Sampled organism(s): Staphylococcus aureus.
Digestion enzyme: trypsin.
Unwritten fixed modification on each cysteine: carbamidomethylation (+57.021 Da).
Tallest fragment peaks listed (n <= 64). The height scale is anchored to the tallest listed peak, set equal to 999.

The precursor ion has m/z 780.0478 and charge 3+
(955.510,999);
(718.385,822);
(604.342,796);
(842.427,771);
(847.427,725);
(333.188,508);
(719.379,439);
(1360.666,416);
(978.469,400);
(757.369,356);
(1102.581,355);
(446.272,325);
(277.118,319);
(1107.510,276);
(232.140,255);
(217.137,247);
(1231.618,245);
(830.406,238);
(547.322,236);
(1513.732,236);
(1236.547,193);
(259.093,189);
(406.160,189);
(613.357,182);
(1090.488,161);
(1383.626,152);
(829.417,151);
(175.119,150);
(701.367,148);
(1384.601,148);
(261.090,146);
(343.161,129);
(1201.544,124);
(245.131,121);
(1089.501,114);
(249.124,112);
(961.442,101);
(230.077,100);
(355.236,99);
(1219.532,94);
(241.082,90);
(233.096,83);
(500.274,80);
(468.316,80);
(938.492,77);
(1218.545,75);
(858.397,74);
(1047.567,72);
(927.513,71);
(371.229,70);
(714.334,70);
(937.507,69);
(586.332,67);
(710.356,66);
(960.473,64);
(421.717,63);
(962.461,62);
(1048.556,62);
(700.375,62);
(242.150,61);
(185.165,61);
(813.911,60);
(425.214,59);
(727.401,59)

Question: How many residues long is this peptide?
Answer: A total of 20 residues.

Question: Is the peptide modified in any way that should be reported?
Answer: None to report.

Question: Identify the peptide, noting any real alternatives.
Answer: KLEEINDIFEEMENGTITGR
Confidence in the match: 0.99
Close rivals: none close

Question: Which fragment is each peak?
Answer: 175.119 (y1), 232.140 (y2), 333.188 (y3), 446.272 (y4), 547.322 (y5), 604.342 (y6), 718.385 (y7), 847.427 (y8), 978.469 (y9), 1107.510 (y10), 1236.547 (y11), 1383.626 (y12), 371.229 (b3), 500.274 (b4), 613.357 (b5), 727.401 (b6), 842.427 (b7), 421.717 (b7^2+), 955.510 (b8), 1102.581 (b9), 1231.618 (b10), 1360.666 (b11), 586.332 (y6-H2O), 700.375 (y7-H2O), 829.417 (y8-H2O), 830.406 (y8-NH3), 961.442 (y9-NH3), 1089.501 (y10-H2O), 1090.488 (y10-NH3), 1218.545 (y11-H2O), 1219.532 (y11-NH3), 937.507 (b8-H2O), 938.492 (b8-NH3), 927.513 (a8), 230.077 (internal ND), 233.096 (internal EM-CO), 241.082 (internal EE-H2O), 249.124 (internal FE-CO), 259.093 (internal EE), 261.090 (internal EM), 277.118 (internal FE), 343.161 (internal IND), 406.160 (internal FEE)

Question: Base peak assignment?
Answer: m/z 955.510 is assigned as b8, that is, the first 8 residues (KLEEINDI), charge 1+.

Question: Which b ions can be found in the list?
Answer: b3, b4, b5, b6, b7, b8, b9, b10 and b11.

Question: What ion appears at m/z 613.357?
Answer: The signal at m/z 613.357 corresponds to b5, namely the first 5 residues (KLEEI), charge 1+.

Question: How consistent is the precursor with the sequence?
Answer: The calculated value is m/z 780.0459, and the resulting error is +2.4 ppm.